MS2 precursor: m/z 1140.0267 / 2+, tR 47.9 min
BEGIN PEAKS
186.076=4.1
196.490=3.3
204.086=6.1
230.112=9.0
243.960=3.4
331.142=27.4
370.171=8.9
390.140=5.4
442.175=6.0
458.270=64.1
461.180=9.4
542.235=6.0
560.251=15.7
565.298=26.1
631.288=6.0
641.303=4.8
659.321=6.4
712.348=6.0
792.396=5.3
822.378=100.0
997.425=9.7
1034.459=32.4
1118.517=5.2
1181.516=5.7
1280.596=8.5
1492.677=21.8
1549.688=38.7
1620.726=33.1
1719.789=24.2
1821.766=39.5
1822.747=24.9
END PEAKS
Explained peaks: y_7 822.378; y_14 1549.688; y_15 1620.726; y_9 1034.459; int(C(cam)AV) 331.142; y_5 565.298; y_16 1719.789; y_13 1492.677; b_5 560.251; b_4 461.180; b_2 230.112; y_11 1280.596; b_6 659.321; b_5-H2O 542.235; b_7-H2O 712.348; y_10 1181.516; b_3 390.140; b_6-H2O 641.303
Peptide: TQC(cam)AVVAGPDVFPDPC(cam)PGTYK (prob. 0.99)
Molecular formula: C100H151N25O32S2; Theoretical neutral mass: 2278.0398 Da; Precursor mass error: -0.4 ppm; Bond coverage: 12 of 20; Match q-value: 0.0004; Observed mass: 2278.039 Da; Order not fixed by the main ion series: T1-Q2, P9-D10, P13-D14, P15-C16, P17-K21

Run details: Source organism: Mus musculus. Experimental condition: medium: heavy lysine (13C6-lysine) diet. The proteins had been digested by trypsin. MS/MS on Q Exactive, fragmentation by HCD.